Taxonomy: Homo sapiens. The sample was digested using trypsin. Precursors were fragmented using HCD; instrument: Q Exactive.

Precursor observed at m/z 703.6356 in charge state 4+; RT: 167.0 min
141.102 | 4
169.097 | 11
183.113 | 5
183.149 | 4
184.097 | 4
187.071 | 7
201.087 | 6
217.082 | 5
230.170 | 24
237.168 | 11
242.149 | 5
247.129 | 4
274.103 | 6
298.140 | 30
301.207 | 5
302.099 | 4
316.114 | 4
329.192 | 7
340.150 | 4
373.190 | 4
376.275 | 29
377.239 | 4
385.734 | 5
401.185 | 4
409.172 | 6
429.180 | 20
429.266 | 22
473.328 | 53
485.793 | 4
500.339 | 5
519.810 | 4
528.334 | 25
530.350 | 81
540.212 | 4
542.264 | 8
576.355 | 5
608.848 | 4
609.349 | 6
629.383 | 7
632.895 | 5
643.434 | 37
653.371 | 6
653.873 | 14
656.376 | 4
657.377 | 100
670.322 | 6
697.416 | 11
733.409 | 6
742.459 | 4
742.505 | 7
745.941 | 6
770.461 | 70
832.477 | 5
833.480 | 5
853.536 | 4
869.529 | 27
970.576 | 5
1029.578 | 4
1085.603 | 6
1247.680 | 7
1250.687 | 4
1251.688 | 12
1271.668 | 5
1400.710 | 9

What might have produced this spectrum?
[TMT6plex]-AQVEIVTDGEEPAEMIQVLGPK[TMT6plex]
Confidence in the match: 99%

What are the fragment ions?
141.102 internal PA-CO, 169.097 internal PA, 187.071 internal GE, 201.087 internal AE, 217.082 internal TD, 230.170 tag ion, 237.168 y2^2, 242.149 internal IQ, 274.103 internal TDG, 298.140 internal EPA, 301.207 b1, 302.099 internal DGE, 316.114 internal GEE, 373.190 internal MIQ, 376.275 y1, 429.180 internal PAEM, 429.266 b2, 473.328 y2, 500.339 a3, 528.334 b3, 530.350 y3, 542.264 internal PAEMI, 629.383 a4, 643.434 y4, 657.377 b4, 670.322 internal PAEMIQ, 742.505 y5, 770.461 b5, 853.536 y6-NH3, 869.529 b6, 970.576 b7, 1085.603 b8, 1271.668 b10, 1400.710 b11

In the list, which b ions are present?
b1, b2, b3, b4, b5, b6, b7, b8, b10 and b11.

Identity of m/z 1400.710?
m/z 1400.710 is assigned as b11, that is, the first 11 residues (AQVEIVTDGEE), charge 1+.